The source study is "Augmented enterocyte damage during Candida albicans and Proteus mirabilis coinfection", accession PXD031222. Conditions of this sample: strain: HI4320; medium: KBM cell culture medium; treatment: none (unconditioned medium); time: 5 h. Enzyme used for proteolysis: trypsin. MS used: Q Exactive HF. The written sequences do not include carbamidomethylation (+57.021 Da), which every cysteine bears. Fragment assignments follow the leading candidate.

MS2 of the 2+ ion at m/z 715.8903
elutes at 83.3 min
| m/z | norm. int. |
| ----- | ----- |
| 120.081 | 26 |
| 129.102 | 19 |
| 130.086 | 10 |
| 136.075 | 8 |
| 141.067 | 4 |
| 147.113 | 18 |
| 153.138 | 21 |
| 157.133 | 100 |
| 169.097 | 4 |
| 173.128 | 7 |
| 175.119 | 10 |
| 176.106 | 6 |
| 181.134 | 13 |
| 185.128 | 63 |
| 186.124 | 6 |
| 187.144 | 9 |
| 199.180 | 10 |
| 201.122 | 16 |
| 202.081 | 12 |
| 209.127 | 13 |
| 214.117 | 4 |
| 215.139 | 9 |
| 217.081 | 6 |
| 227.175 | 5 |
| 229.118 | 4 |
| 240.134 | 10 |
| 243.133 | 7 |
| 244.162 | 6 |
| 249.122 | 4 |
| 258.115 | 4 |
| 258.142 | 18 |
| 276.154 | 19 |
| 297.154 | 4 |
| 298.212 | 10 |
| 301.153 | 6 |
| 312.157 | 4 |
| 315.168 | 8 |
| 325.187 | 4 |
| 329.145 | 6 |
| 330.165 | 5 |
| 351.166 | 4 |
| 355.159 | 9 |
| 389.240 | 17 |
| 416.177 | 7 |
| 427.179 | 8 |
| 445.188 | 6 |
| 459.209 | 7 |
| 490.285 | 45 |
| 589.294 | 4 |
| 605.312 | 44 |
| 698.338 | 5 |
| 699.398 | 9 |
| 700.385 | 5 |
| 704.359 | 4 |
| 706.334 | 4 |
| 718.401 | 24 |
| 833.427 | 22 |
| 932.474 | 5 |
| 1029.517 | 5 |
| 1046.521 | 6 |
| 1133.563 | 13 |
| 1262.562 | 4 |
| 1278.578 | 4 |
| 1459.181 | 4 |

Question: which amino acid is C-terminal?
Lysine, written K.

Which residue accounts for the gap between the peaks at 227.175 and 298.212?
Peak-to-peak difference 71.037; matches alanine (A), residue mass 71.037.

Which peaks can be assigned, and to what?
  129.102 y1-H2O
  130.086 y1-NH3
  147.113 y1
  199.180 a2
  227.175 b2
  258.142 y2-H2O
  276.154 y2
  298.212 b3
  389.240 y3
  1029.517 y9-NH3
  1133.563 y10

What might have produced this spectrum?
IIASDIDTNVLEK [very high]

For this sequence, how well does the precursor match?
The computed m/z is 715.8905; the error is therefore -0.3 ppm.

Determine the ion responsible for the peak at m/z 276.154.
mz=276.154; ion=y2; description=the last 2 residues (EK), charge 1+

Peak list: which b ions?
b2 and b3.

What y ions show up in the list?
y1, y2, y3 and y10.